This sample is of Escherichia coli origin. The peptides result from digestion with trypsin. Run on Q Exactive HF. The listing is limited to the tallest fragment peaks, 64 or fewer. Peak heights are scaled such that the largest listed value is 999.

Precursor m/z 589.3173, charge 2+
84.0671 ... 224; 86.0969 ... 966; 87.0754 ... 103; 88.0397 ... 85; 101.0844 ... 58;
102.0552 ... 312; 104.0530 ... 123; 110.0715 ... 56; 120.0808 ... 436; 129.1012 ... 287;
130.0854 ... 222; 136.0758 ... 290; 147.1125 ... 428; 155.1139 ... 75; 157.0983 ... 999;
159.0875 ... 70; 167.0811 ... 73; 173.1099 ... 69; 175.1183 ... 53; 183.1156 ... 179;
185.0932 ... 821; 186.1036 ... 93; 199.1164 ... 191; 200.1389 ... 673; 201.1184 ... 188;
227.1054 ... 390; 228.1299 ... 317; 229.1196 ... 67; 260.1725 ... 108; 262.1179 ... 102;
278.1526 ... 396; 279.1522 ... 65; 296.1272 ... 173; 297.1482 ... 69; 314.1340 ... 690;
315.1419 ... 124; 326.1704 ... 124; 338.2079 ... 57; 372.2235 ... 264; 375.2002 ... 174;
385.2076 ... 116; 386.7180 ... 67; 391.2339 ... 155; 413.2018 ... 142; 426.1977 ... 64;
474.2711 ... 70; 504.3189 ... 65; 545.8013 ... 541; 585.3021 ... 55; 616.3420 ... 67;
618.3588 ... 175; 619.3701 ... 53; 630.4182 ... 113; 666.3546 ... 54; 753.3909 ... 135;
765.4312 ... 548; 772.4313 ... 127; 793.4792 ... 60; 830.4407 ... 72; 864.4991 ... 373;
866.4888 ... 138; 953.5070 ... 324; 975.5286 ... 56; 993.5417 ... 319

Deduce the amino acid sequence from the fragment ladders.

The precursor ion (m/z 589.3173, charge 2+) has a neutral mass of 1176.620 Da.

y ladder, read from the C-terminal end, beginning with water plus a proton (19.018):
y1 147.1125: +128.0947 = K
y2 278.1526: +131.0401 = M
y3 391.2339: +113.0813 = L/I
y4 504.3189: +113.0850 = L/I
y5 618.3588: +114.0399 = N
y6 765.4312: +147.0724 = F
y7 864.4991: +99.0679 = V
y8 993.5417: +129.0426 = E
Delta (MH+ - last y): 184.09 = a gap, perhaps P + S

b ions in order from the N-terminus, measured from a proton (1.007):
b2 185.0932: +184.0859 = a gap, perhaps P + S
b3 314.1340: +129.0408 = E
b4 413.2018: +99.0678 = V

What the steps support is (184.0859 Da)EVFNLLMK; they leave the rest open. L = Leu or Ile.

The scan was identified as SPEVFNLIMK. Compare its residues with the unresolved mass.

SP weighs 184.085, for the gap of 184.0859.
Whole peptide: calculated 1176.621 Da, measured 1176.620.

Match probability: 0.99
Ion assignments:
a(2)	157.0983
imm. L/I	86.0969
b(2)	185.0932
b(3)	314.1340
y(6)	765.4312
y(9)++	545.8013
imm. F	120.0808
y(1)	147.1125
y(2)	278.1526
y(7)	864.4991
y(8)	993.5417
imm. E	102.0552
y(1)-H2O	129.1012
y(1)-NH3	130.0854
y(5)	618.3588
int(FNL)	375.2002
b(3)-H2O	296.1272
y(3)	391.2339
b(4)	413.2018
int(PEV)	326.1704
imm. M	104.0530
a(4)	385.2076
int(FN)	262.1179
b(2)-H2O	167.0811
int(VFNL)	474.2711
int(EV)	229.1196
y(4)	504.3189
y(8)-H2O	975.5286